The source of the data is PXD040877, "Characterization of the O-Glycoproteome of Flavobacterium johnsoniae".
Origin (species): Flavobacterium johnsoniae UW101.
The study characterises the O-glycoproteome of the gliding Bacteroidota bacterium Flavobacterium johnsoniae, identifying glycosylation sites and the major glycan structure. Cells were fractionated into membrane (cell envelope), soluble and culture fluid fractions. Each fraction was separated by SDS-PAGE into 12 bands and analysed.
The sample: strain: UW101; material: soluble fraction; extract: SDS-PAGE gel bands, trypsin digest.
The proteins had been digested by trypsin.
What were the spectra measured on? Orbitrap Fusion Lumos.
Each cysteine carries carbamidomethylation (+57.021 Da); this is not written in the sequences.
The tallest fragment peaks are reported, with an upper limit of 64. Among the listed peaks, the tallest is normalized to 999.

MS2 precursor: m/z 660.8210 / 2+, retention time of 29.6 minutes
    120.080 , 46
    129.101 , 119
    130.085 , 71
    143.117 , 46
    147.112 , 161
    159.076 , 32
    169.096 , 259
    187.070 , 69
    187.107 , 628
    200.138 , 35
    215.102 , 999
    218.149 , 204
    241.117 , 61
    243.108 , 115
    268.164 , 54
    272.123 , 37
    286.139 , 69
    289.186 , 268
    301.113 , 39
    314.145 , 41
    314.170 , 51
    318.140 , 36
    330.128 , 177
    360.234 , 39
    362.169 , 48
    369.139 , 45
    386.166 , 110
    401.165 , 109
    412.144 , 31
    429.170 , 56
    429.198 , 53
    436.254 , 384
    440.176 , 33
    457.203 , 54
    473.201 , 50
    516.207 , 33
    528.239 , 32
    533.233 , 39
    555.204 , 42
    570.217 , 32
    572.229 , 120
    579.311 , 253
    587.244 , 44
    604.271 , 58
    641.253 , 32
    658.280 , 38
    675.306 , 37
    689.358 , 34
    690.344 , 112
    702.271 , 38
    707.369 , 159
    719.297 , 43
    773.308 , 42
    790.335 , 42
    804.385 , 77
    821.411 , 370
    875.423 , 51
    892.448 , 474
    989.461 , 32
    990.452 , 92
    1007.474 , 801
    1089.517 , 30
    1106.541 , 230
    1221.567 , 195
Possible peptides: {"VDVDANQE(me)FAAK": "highly likely"}
Mods: methylation on E8; Chemical formula: C57H89N15O21; Calculated mass: 1319.6357 Da; Bonds covered: 11 of 11; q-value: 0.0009; Protein match: Thioredoxin (Fjoh_1343, A5FK98); Location: 56-67; Order not shown by the fragments: none
Annotation: 215.102 is b2 | 1007.474 is y9 | 187.107 is a2 | 892.448 is y8 | 436.254 is y4 | 821.411 is y7 | 289.186 is y3 | 579.311 is y5 | 1106.541 is y10 | 218.149 is y2 | 1221.567 is y11 | 330.128 is int DVD | 147.112 is y1 | 707.369 is y6 | 129.101 is y1-18 | 243.108 is int NQ | 690.344 is y6-17 | 386.166 is int NQE(me) | 401.165 is int DVDA | 990.452 is y9-17 | 804.385 is y7-17 | 130.085 is y1-17 | 187.070 is int DA | 286.139 is int VDA | 429.170 is int DANQ | 457.203 is int ANQE(me) | 429.198 is b4 | 314.170 is b3 | 875.423 is y8-17 | 362.169 is int E(me)FA | 120.080 is imm. F | 314.145 is int ANQ | 533.233 is int NQE(me)F | 301.113 is int DAN | 272.123 is int QE(me) | 200.138 is y2-18 | 689.358 is y6-18 | 159.076 is int DA-28 | 989.461 is y9-18 | 1089.517 is y10-17